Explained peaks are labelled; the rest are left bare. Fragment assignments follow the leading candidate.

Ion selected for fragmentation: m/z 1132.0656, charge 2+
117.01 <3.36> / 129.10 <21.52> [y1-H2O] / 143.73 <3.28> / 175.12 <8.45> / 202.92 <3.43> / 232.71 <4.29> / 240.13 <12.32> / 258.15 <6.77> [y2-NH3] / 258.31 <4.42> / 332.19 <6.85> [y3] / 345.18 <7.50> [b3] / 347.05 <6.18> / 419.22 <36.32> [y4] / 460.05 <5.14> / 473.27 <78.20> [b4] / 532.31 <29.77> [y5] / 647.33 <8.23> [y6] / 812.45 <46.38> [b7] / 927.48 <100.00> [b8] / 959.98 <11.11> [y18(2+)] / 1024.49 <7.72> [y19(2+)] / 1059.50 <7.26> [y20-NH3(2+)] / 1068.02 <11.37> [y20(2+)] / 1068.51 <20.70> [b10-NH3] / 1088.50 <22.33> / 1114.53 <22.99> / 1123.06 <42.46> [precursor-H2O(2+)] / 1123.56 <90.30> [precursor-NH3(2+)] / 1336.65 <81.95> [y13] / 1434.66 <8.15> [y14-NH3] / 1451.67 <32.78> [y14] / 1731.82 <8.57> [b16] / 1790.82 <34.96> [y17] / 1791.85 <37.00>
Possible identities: {"KSEKPLEN[Deamidated]GTGFQAQDISGQK": "99%"}
PTMs: deamidation on N8 | Elemental formula: C96H155N27O36 | Monoisotopic mass: 2262.1128 Da | Backbone bonds with an ion: 10 of 20 | Neutral mass: 2262.117 Da | Order not fixed by the main ion series: P5-E7, G9-Q15, G19-K21

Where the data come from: Sample source (organism): Homo sapiens. Proteolytic enzyme: trypsin. Fragmentation type: HCD.